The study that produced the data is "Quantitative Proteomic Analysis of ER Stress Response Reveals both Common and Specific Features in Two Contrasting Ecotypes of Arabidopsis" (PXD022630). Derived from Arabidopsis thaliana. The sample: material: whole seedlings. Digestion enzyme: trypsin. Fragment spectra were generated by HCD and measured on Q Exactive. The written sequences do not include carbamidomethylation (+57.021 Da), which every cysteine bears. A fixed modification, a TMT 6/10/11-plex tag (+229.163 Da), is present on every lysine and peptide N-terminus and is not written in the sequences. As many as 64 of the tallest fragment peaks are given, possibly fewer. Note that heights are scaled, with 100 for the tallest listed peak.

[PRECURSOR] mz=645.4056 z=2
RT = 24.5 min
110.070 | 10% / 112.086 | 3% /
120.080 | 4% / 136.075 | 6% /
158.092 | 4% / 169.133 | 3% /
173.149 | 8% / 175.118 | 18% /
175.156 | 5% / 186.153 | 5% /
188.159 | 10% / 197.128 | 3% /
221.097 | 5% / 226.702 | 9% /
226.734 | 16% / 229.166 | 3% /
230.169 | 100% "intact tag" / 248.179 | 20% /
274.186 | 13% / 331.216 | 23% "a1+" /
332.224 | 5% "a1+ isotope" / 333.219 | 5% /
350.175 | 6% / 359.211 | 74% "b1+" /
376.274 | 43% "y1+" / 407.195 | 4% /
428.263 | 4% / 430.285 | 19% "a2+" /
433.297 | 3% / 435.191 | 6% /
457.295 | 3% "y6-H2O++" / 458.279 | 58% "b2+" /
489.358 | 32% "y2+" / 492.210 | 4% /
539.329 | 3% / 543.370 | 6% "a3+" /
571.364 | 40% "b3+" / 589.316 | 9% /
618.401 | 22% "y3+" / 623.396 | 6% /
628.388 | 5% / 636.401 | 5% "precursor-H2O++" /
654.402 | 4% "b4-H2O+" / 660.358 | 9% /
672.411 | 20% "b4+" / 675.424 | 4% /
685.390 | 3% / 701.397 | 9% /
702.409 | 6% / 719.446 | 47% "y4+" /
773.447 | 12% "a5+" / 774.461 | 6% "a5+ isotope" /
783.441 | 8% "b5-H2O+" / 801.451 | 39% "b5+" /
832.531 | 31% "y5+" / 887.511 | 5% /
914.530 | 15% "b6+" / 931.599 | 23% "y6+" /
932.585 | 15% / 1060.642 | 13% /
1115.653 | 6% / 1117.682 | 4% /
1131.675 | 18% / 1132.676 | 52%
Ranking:
* EVITELK	55%
* EVLTELK	40%
The I/L forms fit the peaks equally well.